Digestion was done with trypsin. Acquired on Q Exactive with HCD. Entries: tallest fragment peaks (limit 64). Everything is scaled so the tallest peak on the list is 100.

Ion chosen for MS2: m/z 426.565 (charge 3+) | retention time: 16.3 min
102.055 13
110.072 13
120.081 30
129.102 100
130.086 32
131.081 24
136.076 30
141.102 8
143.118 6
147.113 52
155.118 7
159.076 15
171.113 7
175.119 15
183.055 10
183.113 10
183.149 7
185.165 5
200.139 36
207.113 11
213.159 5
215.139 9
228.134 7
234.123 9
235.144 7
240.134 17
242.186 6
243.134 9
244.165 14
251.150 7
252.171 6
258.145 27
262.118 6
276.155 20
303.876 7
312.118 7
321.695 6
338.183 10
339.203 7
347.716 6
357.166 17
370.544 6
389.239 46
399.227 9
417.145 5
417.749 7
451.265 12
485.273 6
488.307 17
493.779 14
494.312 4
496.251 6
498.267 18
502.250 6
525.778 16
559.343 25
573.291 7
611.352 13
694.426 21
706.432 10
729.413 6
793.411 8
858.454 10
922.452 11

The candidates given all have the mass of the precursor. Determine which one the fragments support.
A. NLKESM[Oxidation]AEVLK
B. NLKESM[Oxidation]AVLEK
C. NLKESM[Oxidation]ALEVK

Answer B: NLKESM[Oxidation]AVLEK. Matched ions (b and y): 8 for A, 10 for B and 8 for C.

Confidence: 0.99
Annotation: 102.055 -> immonium E; 129.102 -> y1-H2O+; 130.086 -> y1-NH3+; 147.113 -> y1+; 200.139 -> a2+; 228.134 -> b2+; 258.145 -> y2-H2O+; 276.155 -> y2+; 339.203 -> b3-NH3+; 389.239 -> y3+; 485.273 -> b4+; 488.307 -> y4+; 493.779 -> y9-CH4SO++; 525.778 -> y9++; 559.343 -> y5+; 729.413 -> y7-CH4SO+; 793.411 -> y7+; 858.454 -> y8-CH4SO+; 922.452 -> y8+